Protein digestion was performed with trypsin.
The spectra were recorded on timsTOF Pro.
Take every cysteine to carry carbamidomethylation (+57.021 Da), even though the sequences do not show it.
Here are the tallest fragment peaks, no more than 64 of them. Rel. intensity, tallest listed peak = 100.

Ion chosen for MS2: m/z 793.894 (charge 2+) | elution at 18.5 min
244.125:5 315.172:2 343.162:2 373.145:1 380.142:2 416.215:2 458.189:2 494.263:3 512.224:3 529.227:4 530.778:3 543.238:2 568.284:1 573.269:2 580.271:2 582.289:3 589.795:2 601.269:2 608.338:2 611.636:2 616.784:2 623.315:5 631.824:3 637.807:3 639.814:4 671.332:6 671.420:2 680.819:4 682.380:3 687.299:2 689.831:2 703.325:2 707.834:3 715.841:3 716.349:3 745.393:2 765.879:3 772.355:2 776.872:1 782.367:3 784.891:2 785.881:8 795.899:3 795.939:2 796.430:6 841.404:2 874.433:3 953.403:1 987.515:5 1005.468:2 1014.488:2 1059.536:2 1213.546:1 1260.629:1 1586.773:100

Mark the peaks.
- y5, 608.338
- y6 +H, 745.393
- y7 +E, 874.433
- y8 +L, 987.515
- y8²⁺, 494.263
- y13²⁺, 715.841
- b4, 343.162
- b6 +GE, 529.227
- b12, 1213.546
- y2-NH3, 244.125
- y12-H2O²⁺, 671.332
- parent-H2O²⁺, 784.891
- parent, 1586.773
- y13²⁺ 13C, 716.349

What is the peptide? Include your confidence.
GVADGEALEHSFLNK
Estimated probability: 0.99

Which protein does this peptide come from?
Protein translocase subunit SecA (secA, B2UPV6), residues 756 to 770.

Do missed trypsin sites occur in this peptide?
Zero.

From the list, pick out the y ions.
y5, y6, y7, y8 and y13.

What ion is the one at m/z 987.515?
At m/z 987.515: y8, corresponding to the last 8 residues (LEHSFLNK), charge 1+.